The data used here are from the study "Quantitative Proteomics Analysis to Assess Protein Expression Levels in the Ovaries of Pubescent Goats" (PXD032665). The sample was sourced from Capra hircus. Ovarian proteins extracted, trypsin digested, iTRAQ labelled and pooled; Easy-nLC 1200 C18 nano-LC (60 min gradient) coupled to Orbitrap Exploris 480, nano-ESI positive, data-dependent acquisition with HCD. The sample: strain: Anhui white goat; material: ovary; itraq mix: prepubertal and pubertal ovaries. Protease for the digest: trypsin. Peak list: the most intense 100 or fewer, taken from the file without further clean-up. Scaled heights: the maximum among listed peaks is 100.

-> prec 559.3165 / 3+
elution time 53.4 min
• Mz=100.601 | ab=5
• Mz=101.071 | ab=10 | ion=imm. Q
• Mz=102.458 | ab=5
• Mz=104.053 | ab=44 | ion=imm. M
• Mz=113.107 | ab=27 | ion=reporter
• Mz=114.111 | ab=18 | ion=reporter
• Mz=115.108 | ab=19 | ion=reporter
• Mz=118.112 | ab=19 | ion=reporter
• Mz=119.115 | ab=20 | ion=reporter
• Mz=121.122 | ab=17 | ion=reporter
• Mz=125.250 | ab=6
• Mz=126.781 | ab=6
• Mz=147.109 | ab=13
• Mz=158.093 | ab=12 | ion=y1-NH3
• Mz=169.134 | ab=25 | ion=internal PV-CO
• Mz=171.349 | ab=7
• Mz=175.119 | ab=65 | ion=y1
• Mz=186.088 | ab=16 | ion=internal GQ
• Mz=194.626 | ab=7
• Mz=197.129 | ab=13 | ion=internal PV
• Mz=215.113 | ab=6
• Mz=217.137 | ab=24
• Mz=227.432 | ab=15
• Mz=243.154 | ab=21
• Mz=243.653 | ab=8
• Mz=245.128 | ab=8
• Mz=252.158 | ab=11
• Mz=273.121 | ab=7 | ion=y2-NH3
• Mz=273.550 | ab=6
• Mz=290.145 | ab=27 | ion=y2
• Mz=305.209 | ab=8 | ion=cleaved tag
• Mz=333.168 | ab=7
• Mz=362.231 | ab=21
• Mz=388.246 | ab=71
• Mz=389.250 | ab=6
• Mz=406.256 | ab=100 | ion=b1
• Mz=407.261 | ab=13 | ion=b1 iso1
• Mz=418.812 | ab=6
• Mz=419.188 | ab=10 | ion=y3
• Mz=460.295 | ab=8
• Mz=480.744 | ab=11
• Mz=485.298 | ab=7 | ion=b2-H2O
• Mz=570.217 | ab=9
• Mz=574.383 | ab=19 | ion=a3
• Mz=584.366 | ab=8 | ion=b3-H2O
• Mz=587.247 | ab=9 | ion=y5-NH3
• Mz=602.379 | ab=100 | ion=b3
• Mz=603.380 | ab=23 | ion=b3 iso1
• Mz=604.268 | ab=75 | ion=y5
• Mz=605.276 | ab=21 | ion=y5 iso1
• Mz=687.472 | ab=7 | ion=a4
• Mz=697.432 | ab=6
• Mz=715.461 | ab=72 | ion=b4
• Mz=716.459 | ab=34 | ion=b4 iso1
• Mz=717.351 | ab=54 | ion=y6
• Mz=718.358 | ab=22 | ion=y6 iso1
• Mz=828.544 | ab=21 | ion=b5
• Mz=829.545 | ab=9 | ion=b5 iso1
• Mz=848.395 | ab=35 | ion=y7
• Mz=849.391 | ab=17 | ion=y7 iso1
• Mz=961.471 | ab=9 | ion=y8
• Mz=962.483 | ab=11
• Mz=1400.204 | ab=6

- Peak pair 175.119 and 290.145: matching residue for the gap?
  gap=115.026; residue=aspartate (D); residue mass=115.027

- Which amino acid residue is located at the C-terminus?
  Arginine, i.e. R.

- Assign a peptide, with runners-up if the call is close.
  (itraq8)-TPVLLMLGQEDR (99%)

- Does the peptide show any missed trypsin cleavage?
  There are none.

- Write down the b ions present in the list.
  b1, b3, b4 and b5.